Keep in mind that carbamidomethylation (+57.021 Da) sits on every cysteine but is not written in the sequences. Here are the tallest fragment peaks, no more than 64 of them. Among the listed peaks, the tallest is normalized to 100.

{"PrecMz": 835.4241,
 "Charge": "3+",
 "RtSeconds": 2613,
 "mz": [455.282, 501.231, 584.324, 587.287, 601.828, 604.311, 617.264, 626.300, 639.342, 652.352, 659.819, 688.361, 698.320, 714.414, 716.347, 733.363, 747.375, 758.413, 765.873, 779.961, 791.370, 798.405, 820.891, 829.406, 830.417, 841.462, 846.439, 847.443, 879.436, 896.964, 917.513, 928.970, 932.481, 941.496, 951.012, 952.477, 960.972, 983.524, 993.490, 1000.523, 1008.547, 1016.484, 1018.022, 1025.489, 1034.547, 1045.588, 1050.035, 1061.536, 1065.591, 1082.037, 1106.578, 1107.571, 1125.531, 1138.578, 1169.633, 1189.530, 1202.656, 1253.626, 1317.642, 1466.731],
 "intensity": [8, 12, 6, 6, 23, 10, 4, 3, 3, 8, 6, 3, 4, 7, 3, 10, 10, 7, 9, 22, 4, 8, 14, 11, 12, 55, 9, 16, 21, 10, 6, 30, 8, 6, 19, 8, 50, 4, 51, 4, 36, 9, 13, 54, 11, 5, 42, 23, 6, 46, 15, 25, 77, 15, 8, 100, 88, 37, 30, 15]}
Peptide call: DILLEYVQNVKPEFM[Oxidation]EM[Oxidation]FVK (90%)
Mods: oxidation on M15 and oxidation on M17
Mass error: +5.0 ppm
Bonds covered: 8 of 19
Precursor neutral mass: 2503.250 Da
Order taken from the database: D1-I2, V7-Q8, N9-V10, P12-K20
Peaks accounted for: 455.282 [b4]; 584.324 [b5]; 765.873 [y12++]; 820.891 [y13-H2O++]; 829.406 [p-H2O+++]; 847.443 [y14-CH4SO++]; 879.436 [y14++]; 928.970 [y15-CH4SO++]; 960.972 [y15++]; 993.490 [y16-CH4SO++]; 1016.484 [y16-H2O++]; 1025.489 [y16++]; 1050.035 [y17-CH4SO++]; 1082.037 [y17++]; 1106.578 [y18-CH4SO++]; 1125.531 [y9-CH4SO]; 1138.578 [y18++]; 1169.633 [b10-H2O]; 1189.530 [y9]; 1253.626 [y10-CH4SO]; 1317.642 [y10]; 1466.731 [y12-CH4SO]

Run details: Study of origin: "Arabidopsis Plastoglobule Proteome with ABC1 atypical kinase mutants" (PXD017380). The specimen is from Arabidopsis thaliana. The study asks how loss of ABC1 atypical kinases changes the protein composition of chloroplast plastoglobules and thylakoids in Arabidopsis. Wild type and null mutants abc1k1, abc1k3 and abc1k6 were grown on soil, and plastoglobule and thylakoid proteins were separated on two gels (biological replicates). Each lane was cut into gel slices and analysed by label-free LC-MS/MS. Conditions of this sample: strain: Col-0; time: 2.5 weeks growth; medium: soil, 16 hour photoperiod. The peptides come from proteins digested with trypsin. The spectra were recorded on Q Exactive.